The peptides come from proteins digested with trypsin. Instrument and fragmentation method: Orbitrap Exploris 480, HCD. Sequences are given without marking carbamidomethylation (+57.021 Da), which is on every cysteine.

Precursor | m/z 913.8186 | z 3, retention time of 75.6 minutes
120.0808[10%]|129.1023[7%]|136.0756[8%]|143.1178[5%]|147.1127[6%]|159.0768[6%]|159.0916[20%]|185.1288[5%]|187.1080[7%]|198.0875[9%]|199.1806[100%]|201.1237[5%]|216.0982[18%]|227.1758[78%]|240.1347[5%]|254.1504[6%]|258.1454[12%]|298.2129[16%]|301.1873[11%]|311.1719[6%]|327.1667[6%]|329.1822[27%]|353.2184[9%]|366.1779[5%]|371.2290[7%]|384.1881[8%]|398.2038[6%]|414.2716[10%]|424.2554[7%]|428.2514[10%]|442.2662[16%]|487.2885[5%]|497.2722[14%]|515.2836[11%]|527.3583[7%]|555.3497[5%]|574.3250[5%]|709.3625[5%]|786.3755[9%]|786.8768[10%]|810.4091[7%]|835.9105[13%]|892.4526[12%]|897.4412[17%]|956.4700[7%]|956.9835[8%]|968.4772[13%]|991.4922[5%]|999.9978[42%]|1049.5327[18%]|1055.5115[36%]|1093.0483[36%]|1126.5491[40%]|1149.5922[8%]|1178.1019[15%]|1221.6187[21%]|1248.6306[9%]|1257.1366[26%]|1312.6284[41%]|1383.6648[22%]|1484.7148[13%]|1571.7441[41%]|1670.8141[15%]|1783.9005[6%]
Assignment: LLASGLSVSQLVSTAWASASTFRGSDK, very high
Modifications: none
Calculated monoisotopic mass: 2738.4239 Da
Matched intensity: 88%
Cleavages seen: 20 of 26
Fragment assignments: 120.08: Imm-F | 129.10: y1-H2O | 147.11: y1 | 159.08: int(AS) | 159.09: Imm-W | 185.13: int(LA) | 187.11: int(SV) | 198.09: int(SQ-H2O) | 199.18: a2 | 201.12: int(LS) | 216.10: int(SQ) | 227.18: b2 | 240.13: int(SGL-H2O) | 258.15: int(SGL) | 298.21: b3 | 311.17: int(SQL-H2O) | 329.18: int(SQL) | 414.27: a5 | 424.26: b5-H2O | 428.25: int(VSQL) | 442.27: b5 | 527.36: a6 | 555.35: b6 | 709.36: y6 | 786.38: y15++ | 786.88: y15++ 13C | 810.41: y7 | 835.91: y16++ | 892.45: y17++ | 897.44: y8 | 968.48: y9 | 991.49: y19-NH3++ | 1000.00: y19++ | 1049.53: y20++ | 1055.51: y10 | 1093.05: y21++ | 1126.55: y11 | 1149.59: y22++ | 1178.10: y23++ | 1221.62: y24++ | 1248.63: y25-NH3++ | 1257.14: y25++ | 1312.63: y12 | 1383.66: y13 | 1484.71: y14 | 1571.74: y15 | 1670.81: y16 | 1783.90: y17